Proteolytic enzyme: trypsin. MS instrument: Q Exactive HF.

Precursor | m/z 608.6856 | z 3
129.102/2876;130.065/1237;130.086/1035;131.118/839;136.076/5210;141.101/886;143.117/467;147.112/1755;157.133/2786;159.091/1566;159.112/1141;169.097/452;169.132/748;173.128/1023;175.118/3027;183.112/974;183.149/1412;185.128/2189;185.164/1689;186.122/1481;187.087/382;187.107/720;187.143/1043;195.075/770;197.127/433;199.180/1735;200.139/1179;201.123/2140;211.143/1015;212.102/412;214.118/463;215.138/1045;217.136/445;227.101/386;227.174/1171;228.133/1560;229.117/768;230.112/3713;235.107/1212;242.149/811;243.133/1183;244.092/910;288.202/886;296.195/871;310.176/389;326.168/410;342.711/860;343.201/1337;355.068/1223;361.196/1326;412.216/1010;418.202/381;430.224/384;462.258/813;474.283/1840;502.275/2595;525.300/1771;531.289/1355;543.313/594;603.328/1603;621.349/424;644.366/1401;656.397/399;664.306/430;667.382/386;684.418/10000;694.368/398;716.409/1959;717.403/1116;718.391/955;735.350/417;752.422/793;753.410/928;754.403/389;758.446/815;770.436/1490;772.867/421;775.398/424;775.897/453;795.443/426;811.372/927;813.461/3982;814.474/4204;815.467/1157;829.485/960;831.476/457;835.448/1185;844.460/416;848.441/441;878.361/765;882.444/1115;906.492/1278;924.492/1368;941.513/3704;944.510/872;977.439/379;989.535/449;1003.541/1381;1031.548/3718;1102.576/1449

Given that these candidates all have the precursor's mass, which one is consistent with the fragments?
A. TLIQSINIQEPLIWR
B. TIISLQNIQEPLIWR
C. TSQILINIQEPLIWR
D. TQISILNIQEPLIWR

D, sequence TQISILNIQEPLIWR. Matched b and y ions per candidate: 11 for A, 10 for B, 11 for C and 13 for D.

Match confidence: 99%
Matched peaks:
159.09  imm W
175.12  y1
212.10  b2-H2O
230.11  b2
326.17  b3-NH3
342.71  y5++
343.20  b3
361.20  y2
412.22  b4-H2O
430.22  b4
462.26  y7-H2O++
474.28  y3
525.30  b5-H2O
543.31  b5
656.40  b6
667.38  y5-NH3
684.42  y5
752.42  b7-H2O
753.41  b7-NH3
770.44  b7
795.44  y6-H2O
813.46  y6
924.49  y7-NH3
941.51  y7